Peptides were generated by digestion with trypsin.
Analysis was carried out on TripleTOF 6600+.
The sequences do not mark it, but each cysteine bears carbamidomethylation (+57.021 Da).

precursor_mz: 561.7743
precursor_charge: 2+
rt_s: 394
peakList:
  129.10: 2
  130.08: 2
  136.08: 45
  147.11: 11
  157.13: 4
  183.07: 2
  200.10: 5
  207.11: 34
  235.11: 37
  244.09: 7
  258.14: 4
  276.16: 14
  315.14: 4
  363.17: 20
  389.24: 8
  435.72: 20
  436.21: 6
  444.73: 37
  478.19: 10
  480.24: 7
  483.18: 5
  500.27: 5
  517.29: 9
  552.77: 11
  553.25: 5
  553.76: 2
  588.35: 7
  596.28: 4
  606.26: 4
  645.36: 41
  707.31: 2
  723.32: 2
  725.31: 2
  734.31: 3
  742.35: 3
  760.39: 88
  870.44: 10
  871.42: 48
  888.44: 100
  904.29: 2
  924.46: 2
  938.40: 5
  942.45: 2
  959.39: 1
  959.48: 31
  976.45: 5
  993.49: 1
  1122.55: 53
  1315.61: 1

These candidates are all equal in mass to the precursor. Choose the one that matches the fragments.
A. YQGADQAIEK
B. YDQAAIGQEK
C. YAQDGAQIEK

Answer: C, YAQDGAQIEK. Per candidate, the matched b and y ions number 8 for A, 7 for B and 17 for C.

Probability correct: 99%
Marked peaks:
147.11  y1
276.16  y2
389.24  y3
517.29  y4
588.35  y5
645.36  y6
760.39  y7
888.44  y8
444.73  y8(2+)
959.48  y9
480.24  y9(2+)
235.11  b2
363.17  b3
478.19  b4
606.26  b6
734.31  b7
976.45  b9
129.10  y1-H2O
258.14  y2-H2O
500.27  y4-NH3
870.44  y8-H2O
871.42  y8-NH3
435.72  y8-H2O(2+)
436.21  y8-NH3(2+)
942.45  y9-NH3
959.39  b9-NH3
207.11  a2
552.77  prec-H2O(2+)
553.25  prec-NH3(2+)
1122.55  prec
200.10  int(AQ)
244.09  int(QD)
136.08  immonium Y